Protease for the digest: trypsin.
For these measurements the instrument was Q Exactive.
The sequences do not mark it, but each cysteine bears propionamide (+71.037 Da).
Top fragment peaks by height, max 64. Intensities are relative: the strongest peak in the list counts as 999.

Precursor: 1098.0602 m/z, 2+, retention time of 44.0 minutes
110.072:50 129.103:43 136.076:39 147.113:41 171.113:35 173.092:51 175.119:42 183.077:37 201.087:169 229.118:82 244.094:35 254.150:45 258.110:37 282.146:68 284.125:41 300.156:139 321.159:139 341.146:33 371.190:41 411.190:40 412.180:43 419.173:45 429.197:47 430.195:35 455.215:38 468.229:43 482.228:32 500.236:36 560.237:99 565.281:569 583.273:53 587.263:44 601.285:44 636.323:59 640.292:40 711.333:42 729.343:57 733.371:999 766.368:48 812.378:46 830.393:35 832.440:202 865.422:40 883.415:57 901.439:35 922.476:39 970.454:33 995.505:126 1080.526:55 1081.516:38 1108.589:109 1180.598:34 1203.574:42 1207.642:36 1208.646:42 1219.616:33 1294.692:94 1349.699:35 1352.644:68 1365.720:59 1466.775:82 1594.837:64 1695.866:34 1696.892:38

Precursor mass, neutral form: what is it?
2194.106 Da, from (m/z − 1.00728) × 2.

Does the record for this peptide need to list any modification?
No reportable modification.

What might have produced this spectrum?
EAVEATGATASVIYVPAPFCK - 99%

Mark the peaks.
147.113 [y1] | 321.159 [y2] | 468.229 [y3] | 565.281 [y4] | 636.323 [y5] | 733.371 [y6] | 832.440 [y7] | 995.505 [y8] | 1108.589 [y9] | 1294.692 [y11] | 1365.720 [y12] | 1466.775 [y13] | 1594.837 [y15] | 1695.866 [y16] | 201.087 [b2] | 300.156 [b3] | 429.197 [b4] | 500.236 [b5] | 601.285 [b6] | 729.343 [b8] | 830.393 [b9] | 129.103 [y1-H2O] | 183.077 [b2-H2O] | 282.146 [b3-H2O] | 411.190 [b4-H2O] | 482.228 [b5-H2O] | 583.273 [b6-H2O] | 640.292 [b7-H2O] | 711.333 [b8-H2O] | 812.378 [b9-H2O] | 883.415 [b10-H2O] | 970.454 [b11-H2O] | 173.092 [a2] | 171.113 [int. AV] | 229.118 [int. VE] | 371.190 [int. AVEA] | 419.173 [int. PFC] | 587.263 [int. PAPFC] | 136.076 [Y immonium]

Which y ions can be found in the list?
y1, y2, y3, y4, y5, y6, y7, y8, y9, y11, y12, y13, y15 and y16.